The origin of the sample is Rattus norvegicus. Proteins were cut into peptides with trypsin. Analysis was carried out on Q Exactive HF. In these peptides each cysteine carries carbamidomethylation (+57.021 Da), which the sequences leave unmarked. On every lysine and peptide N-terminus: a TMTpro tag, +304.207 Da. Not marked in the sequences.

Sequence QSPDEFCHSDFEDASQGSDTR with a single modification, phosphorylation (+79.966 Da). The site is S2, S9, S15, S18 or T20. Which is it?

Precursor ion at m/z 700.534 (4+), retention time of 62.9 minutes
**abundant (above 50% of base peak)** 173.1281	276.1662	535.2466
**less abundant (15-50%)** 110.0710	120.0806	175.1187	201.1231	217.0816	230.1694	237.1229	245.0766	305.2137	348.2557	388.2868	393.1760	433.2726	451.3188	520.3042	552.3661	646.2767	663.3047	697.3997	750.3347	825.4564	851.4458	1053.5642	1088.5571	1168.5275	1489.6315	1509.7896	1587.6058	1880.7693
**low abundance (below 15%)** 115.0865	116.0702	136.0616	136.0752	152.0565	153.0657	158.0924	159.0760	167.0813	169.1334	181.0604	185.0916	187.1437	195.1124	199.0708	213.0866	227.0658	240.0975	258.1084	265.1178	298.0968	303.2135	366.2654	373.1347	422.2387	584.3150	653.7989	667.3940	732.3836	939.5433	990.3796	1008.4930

S9 bears the modification, and the peptide is QSPDEFCHS(+79.97)DFEDASQGSDTR. It is S9, and not S15, that fits y7 at 750.3347 and b10 at 1587.6058. Putting the modification on S9 matches b2 at 520.3042, b4 at 732.3836 and b7 at 1168.5275; putting it on S2 does not. y5 at 535.2466, y7 at 750.3347 and b10 at 1587.6058 will fit S9 but will not fit S18.

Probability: 0.98
Fragment annotation: 110.07 imm H; 120.08 imm F; 158.09 y1-NH3; 175.12 y1; 276.17 y2; 305.21 whole tag; 433.27 b1; 520.30 b2; 535.25 y5; 646.28 y6-NH3; 663.30 y6; 732.38 b4; 750.33 y7; 1008.49 b6; 1168.53 b7; 1489.63 b10-H3PO4; 1587.61 b10; 1880.77 b13-H3PO4